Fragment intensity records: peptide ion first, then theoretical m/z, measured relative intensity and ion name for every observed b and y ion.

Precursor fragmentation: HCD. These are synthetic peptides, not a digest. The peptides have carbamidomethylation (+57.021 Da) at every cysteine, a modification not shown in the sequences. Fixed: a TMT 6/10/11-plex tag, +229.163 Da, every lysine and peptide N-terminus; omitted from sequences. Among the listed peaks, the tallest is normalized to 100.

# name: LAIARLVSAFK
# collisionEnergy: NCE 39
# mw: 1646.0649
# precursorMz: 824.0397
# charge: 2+
343.2543; 61% b1 | 376.2757; 100% y1 | 414.2914; 62% b2
523.3442; 28% y2 | 525.3371; 6% y7^2 | 527.3754; 36% b3
560.8557; 6% y8^2 | 562.8713; 5% b9^2 | 594.3813; 18% y3
598.4125; 21% b4 | 636.4055; 6% b10^2 | 652.9162; 10% y10^2
681.4133; 49% y4 | 754.5137; 23% b5 | 780.4817; 24% y5
867.5977; 5% b6 | 893.5658; 28% y6 | 966.6661; 7% b7
1049.6669; 4% y7 | 1053.6982; 5% b8 | 1120.7040; 4% y8
1124.7354; 6% b9 | 1271.8037; 13% b10 | 1304.8252; 10% y10

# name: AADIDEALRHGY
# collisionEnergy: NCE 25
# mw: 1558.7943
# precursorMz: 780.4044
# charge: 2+
301.2073; 26% b1 | 372.2444; 16% b2 | 376.1616; 39% y3
487.2714; 100% b3 | 532.2626; 9% y4 | 592.8273; 61% b9^2
600.3555; 10% b4 | 645.3467; 5% y5 | 661.3568; 25% b10^2
689.8674; 32% b11^2 | 715.3824; 96% b5 | 716.3839; 55% y6
844.4250; 26% b6 | 845.4265; 89% y7 | 915.4621; 10% b7
960.4534; 12% y8 | 1028.5461; 8% b8 | 1073.5375; 50% y9
1184.6472; 9% b9 | 1188.5643; 8% y10 | 1259.6014; 10% y11

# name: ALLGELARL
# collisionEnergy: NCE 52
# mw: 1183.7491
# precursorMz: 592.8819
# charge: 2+
132.1019; 3% y1 | 288.2030; 9% y2 | 301.2073; 100% b1
359.2401; 31% y3 | 414.2914; 78% b2 | 472.3242; 9% y4
527.3754; 30% b3 | 584.3969; 46% b4 | 658.3882; 9% y6
713.4395; 39% b5 | 771.4723; 8% y7 | 826.5236; 3% b6
884.5564; 2% y8

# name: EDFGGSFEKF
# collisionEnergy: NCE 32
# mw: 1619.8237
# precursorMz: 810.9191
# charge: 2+
359.2128; 27% b1 | 474.2397; 100% b2 | 523.3442; 41% y2
621.3082; 24% b3 | 652.3867; 17% y3 | 678.3297; 11% b4
728.3796; 68% b9^2 | 735.3511; 11% b5 | 799.4551; 15% y4
822.3831; 19% b6 | 886.4872; 8% y5 | 943.5087; 15% y6
969.4515; 16% b7 | 1000.5301; 40% y7 | 1098.4941; 50% b8
1147.5985; 82% y8 | 1262.6255; 40% y9

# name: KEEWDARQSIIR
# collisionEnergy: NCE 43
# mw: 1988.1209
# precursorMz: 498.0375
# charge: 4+
175.1190; 58% y1 | 288.2030; 10% y2 | 294.2177; 4% b1^2
358.7390; 10% b2^2 | 386.7430; 2% y6^2 | 401.2871; 6% y3
422.2616; 100% y7^2 | 423.2603; 39% b3^2 | 425.2264; 2% y10^3
458.5908; 3% b7^3 | 479.7751; 2% y8^2 | 488.3191; 18% y4
501.2770; 2% b8^3 | 516.2999; 6% b4^2 | 567.9824; 1% b10^3
572.8147; 4% y9^2 | 573.8134; 49% b5^2 | 587.4281; 1% b1
605.6770; 2% b11^3 | 609.3320; 3% b6^2 | 616.3777; 20% y5
637.3360; 2% y10^2 | 701.8573; 2% y11^2 | 845.5133; 2% b3